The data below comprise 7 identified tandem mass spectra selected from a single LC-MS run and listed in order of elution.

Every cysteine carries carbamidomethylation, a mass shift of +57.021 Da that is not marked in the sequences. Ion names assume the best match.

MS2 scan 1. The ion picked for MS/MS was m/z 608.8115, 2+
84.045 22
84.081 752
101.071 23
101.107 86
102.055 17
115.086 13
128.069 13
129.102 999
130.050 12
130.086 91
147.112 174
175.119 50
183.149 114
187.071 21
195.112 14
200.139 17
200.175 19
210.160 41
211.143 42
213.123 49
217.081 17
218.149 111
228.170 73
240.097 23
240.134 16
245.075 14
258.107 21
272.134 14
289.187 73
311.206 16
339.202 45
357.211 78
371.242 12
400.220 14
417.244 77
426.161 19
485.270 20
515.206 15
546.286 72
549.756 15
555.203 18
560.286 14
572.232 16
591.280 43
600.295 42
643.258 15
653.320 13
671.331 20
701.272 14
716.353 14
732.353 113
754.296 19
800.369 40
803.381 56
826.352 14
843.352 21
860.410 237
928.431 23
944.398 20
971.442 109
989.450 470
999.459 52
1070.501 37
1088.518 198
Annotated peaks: y1 +K 147.112 | y2 +A 218.149 | y3 +A 289.187 | y4 +Q 417.244 | y5 +E 546.286 | y7 +GE 732.353 | y8 +A 803.381 | y9 +G 860.410 | y10 +E 989.450 | y11 +V 1088.518 | b2 +KV 228.170 | b3 +E 357.211 | b5 +GA 485.270 | b7 +GE 671.331 | b8 +E 800.369 | b9 +Q 928.431 | b10 +A 999.459 | b11 +A 1070.501 | y1-H2O 129.102 | y1-NH3 130.086 | y2-H2O 200.139 | y4-NH3 400.220 | y10-H2O 971.442 | b2-H2O 210.160 | b2-NH3 211.143 | b3-H2O 339.202 | b7-H2O 653.320 | a1 101.107 | a2 200.175 | p-NH3++ 600.295 | internal-EG 187.071 | internal-EQ-H2O 240.097 | internal-EQ 258.107 | imm(E-H2O) 84.045 | imm(K-NH3) 84.081 | imm(Q) 101.071 | imm(E) 102.055
Suggested sequence: KVEGAGEEQAAK
How sure: confident
Calculated mass: 1215.6095 Da
Backbone bonds with an ion: 10 of 11
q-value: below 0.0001
Order not fixed by the main ion series: G6-E7

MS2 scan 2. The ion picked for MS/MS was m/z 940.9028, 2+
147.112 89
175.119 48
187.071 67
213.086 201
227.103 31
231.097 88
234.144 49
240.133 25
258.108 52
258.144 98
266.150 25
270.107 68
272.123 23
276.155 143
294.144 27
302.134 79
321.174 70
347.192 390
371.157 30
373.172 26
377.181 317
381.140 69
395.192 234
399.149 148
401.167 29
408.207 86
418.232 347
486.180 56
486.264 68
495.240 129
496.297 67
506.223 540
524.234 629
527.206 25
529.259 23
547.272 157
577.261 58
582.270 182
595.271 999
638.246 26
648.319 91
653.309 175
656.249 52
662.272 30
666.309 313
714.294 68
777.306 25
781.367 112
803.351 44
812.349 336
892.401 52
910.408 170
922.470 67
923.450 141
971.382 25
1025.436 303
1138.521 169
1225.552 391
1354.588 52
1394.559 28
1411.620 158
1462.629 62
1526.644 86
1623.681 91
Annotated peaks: y1 +K 147.112 | y2 +S 234.144 | y3 +S 321.174 | y4 +S 408.207 | y5 +S 495.240 | y6 +S 582.270 | y7 +A 653.309 | y8 +Q 781.367 | y9 +E 910.408 | y10 +D 1025.436 | y11 +L 1138.521 | y12 +S 1225.552 | y13 +E 1354.588 | y14 +G 1411.620 | y15 +D 1526.644 | y16 +P 1623.681 | y16++ 812.349 | b3 +AGE 258.108 | b6 +PDG 527.206 | b7 +E 656.249 | b10 +SLD 971.382 | y9-H2O 892.401 | y16-H2O++ 803.351 | b7-H2O 638.246 | internal-PDG 270.107 | internal-GEPD 399.149 | internal-PDGES 486.180
Suggested sequence: AGEPDGESLDEQASSSSSK
How sure: confident
Calculated mass: 1879.7919 Da
Backbone bonds with an ion: 16 of 18
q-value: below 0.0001
Order not fixed by the main ion series: A1-E3

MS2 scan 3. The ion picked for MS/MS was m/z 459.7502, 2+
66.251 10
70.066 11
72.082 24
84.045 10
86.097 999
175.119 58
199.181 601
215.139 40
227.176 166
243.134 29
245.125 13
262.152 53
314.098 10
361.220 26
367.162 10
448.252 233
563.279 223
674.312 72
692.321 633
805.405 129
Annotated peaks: y1 +R 175.119 | y2 +S 262.152 | y3 +V 361.220 | y4 +S 448.252 | y5 +D 563.279 | y6 +E 692.321 | y7 +L 805.405 | b2 +LL 227.176 | y2-NH3 245.125 | y6-H2O 674.312 | a2 199.181 | internal-LE-CO 215.139 | internal-LE 243.134 | imm(V) 72.082 | imm(E-H2O) 84.045 | imm(L/I) 86.097
Suggested sequence: LLEDSVSR
How sure: confident
Calculated mass: 917.4818 Da
Backbone bonds with an ion: 7 of 7
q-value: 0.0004
Order not fixed by the main ion series: none

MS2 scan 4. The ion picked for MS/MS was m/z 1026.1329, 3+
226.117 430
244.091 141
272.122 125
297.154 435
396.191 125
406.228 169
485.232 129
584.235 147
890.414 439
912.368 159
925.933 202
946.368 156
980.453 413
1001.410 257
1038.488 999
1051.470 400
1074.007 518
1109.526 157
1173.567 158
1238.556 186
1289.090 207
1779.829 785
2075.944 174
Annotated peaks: y4 406.228 | y10 980.453 | y18 1779.829 | y18++ 890.414 | y19++ +A 925.933 | y21++ +PQ 1038.488 | y22++ +A 1074.007 | y23++ +A 1109.526 | y24++ +Q 1173.567 | b3 +GEG 244.091 | b11 1001.410 | b7-H2O 584.235 | b10-H2O 912.368 | internal-PQ 226.117 | internal-APQ 297.154
Suggested sequence: GEGDAATEQAAPQAPASSEEKAGSAETESATK
How sure: probable
Calculated mass: 3075.3752 Da
Backbone bonds with an ion: 9 of 31
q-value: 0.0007
Order not fixed by the main ion series: G1-G3, D4-E8, P12-Q13, P15-A22, G23-E28, S29-K32

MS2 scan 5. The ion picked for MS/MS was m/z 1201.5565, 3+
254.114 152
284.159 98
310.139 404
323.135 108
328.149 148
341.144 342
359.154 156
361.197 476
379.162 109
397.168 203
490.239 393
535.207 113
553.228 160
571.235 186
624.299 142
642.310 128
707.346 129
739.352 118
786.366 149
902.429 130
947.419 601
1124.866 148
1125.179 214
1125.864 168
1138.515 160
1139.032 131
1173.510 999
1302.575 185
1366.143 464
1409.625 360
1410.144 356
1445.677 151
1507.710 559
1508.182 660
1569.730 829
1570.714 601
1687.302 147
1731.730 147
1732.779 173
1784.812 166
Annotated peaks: y2 +WR 361.197 | y3 +E 490.239 | y8 947.419 | y10 +PE 1173.510 | y11 +E 1302.575 | y14 +PGL 1569.730 | y16 +SK 1784.812 | y20++ 1138.515 | y24++ 1366.143 | y25++ +S 1409.625 | y27++ +PV 1507.710 | b3 +ETP 328.149 | b3-H2O 310.139 | b4-H2O 397.168 | b6-H2O 571.235 | internal-SPV 284.159 | internal-QET-H2O 341.144 | internal-QET 359.154 | internal-PQHESK 707.346
Suggested sequence: ETPSSSPVSPQETPQHESKPGLEPEPSSADEWR
How sure: probable
Calculated mass: 3601.6445 Da
Backbone bonds with an ion: 12 of 32
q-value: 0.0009
Order not fixed by the main ion series: E1-P3, P7-V8, P10-T13, P14-E17, S18-K19, P20-L22, P24-E25, P26-D30, W32-R33

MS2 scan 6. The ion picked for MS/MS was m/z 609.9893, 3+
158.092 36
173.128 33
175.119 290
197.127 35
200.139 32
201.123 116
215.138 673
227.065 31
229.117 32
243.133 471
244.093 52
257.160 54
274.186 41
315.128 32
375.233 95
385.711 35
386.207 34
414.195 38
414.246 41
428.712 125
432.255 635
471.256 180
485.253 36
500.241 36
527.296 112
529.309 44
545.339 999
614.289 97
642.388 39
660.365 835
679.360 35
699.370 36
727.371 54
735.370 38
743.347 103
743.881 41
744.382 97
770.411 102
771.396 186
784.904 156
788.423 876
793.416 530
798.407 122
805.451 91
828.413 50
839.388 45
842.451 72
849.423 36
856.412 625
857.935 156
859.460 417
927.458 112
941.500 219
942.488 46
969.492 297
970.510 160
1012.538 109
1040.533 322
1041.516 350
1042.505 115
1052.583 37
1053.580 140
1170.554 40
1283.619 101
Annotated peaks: y1 +R 175.119 | y2 +V 274.186 | y3 +T 375.233 | y4 +G 432.255 | y5 +L 545.339 | y6 +D 660.365 | y7 +Q 788.423 | y8 +A 859.460 | y12++ 679.360 | y13++ +E 743.881 | y14++ +V 793.416 | y15++ +E 857.935 | b2 +LE 243.133 | b7 856.412 | b7++ 428.712 | b8 +L 969.492 | b8++ 485.253 | b9 +A 1040.533 | b11 +QD 1283.619 | b13++ +LG 727.371 | y1-NH3 158.092 | y2-NH3 257.160 | y4-H2O 414.246 | y7-H2O 770.411 | y7-NH3 771.396 | y7-H2O++ 385.711 | y7-NH3++ 386.207 | y13-NH3++ 735.370 | y14-NH3++ 784.904 | y15-NH3++ 849.423 | b7-NH3 839.388 | a2 215.138 | a7 828.413 | a8 941.500 | a9 1012.538 | internal-TV-CO 173.128 | internal-TV 201.123 | internal-EV 229.117 | internal-QD 244.093 | internal-AQD 315.128 | internal-DNLA 414.195 | internal-VERD 500.241
Suggested sequence: LEVERDNLAQDLGTVR
How sure: confident
Calculated mass: 1826.9486 Da
Backbone bonds with an ion: 13 of 15
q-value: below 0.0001
Order not fixed by the main ion series: R5-N7

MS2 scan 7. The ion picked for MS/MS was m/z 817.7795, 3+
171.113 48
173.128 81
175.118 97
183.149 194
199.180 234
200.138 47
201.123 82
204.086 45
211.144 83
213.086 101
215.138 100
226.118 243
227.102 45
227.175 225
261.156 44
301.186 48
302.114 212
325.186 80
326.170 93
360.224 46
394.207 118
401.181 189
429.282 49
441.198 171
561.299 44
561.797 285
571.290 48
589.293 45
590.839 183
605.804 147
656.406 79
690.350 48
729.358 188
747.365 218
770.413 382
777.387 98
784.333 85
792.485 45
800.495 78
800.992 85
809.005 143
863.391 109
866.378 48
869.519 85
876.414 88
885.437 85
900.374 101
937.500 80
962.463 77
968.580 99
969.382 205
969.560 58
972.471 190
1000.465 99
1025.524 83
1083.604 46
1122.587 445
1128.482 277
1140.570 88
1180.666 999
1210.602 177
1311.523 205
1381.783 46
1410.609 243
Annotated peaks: y3 +GPK 301.186 | y4 +K 429.282 | y6 +NL 656.406 | y8 +NV 869.519 | y9 +V 968.580 | y10 +D 1083.604 | y11 +P 1180.666 | y11++ 590.839 | b6 589.293 | b8 +SA 747.365 | b10 +PQ 972.471 | b6-H2O 571.290 | b8-H2O 729.358 | b12-H2O 1140.570 | a2 171.113 | a6 561.299 | internal-PQV 325.186 | internal-IPD 326.170
Suggested sequence: TPSFGVSAPQVSIPDVNVNLKGPK
How sure: probable
Calculated mass: 2450.3169 Da
Backbone bonds with an ion: 10 of 23
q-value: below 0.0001
Order not fixed by the main ion series: T1-V6, S7-A8, P9-Q10, V11-I13, N17-V18, N19-L20, G22-K24

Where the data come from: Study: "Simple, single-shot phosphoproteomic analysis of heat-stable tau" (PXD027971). The study's record names Macaca mulatta and Rattus norvegicus. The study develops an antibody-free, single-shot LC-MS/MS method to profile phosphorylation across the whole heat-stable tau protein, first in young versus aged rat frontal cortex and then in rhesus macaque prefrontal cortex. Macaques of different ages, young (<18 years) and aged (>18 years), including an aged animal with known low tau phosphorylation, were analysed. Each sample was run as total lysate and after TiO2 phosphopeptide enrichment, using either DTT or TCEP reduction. The sample: material: dorsolateral prefrontal cortex; time: 19.5 years of age; age group: aged, low tau phosphorylation; extract: heat-stable fraction, total lysate (unenriched). For digestion, trypsin was used. Spectra from Q Exactive.